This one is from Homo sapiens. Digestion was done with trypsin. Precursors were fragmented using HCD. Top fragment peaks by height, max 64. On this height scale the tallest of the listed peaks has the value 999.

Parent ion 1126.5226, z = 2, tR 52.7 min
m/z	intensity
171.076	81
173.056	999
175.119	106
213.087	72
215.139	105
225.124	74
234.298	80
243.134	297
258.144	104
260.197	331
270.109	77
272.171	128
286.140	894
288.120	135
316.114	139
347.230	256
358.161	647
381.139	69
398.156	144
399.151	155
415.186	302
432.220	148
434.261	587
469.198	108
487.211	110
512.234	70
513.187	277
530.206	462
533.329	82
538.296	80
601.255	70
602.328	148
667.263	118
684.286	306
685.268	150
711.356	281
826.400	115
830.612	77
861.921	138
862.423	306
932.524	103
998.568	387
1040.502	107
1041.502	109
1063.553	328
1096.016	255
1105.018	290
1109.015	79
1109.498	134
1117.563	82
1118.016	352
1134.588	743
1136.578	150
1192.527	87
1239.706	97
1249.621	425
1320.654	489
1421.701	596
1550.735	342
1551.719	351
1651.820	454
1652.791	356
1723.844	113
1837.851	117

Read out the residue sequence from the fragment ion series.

The precursor at m/z 1126.5226 with charge 2+ has a neutral mass of 2251.031 Da.

y ions in order from the C-terminus, measured from water plus a proton (19.018):
y2 260.197: +241.179 = a gap, perhaps K + L/I
y3 347.230: +87.033 = S
y4 434.261: +87.031 = S
y5 533.329: +99.068 = V
y? 932.524: +399.195 = an unassigned stretch
y? 1063.553: +131.029 = M
y? 1134.588: +71.035 = A
y? 1249.621: +115.033 = D
y? 1320.654: +71.033 = A
y? 1421.701: +101.047 = T
y? 1550.735: +129.034 = E
y? 1837.851: +287.116 = a gap, perhaps T + W
Taking the last y ion from MH+ leaves 414.19 = an unassigned stretch

b ions read from the N-terminal end; the starting point is a proton (1.007):
b? 173.056: +172.049 = a gap, perhaps D + G
b? 286.140: +113.084 = L/I
b? 415.186: +129.046 = E
b? 530.206: +115.020 = D
b? 601.255: +71.049 = A

Between the cleavages of b 601.255 and y 1550.735, by the precursor mass: 101.06 = T

Reading, N- to C-terminus: {172.049}LEDATETADAM{399.195}VSS{241.179} (unresolved stretches are given as masses). Each L may be isoleucine.

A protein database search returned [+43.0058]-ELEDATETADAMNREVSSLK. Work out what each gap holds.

[+43.0058]-E accounts for the 172.049 gap (calc. 172.048).
NRE accounts for the 399.195 gap (calc. 399.187).
LK accounts for the 241.179 gap (calc. 241.179).
Whole peptide: calculated 2251.027 Da, measured 2251.031.

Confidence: 0.99
Annotated peaks: y2 (260.20) | y3 (347.23) | y4 (434.26) | y5 (533.33) | y8 (932.52) | y9 (1063.55) | y10 (1134.59) | y11 (1249.62) | y12 (1320.65) | y13 (1421.70) | y13²⁺ (711.36) | y14 (1550.74) | y15 (1651.82) | y15²⁺ (826.40) | y16²⁺ (861.92) | y17 (1837.85) | y19²⁺ (1040.50) | b1 (173.06) | b2 (286.14) | b3 (415.19) | b4 (530.21) | b5 (601.26) | y10-NH3 (1117.56) | b6-H2O (684.29) | a2 (258.14) | precursor-NH3²⁺ (1118.02) | internal LE-CO (215.14) | internal LE-H2O (225.12) | internal LE (243.13) | internal DAT-H2O (270.11) | internal DAT (288.12) | internal EDA (316.11) | internal LED (358.16)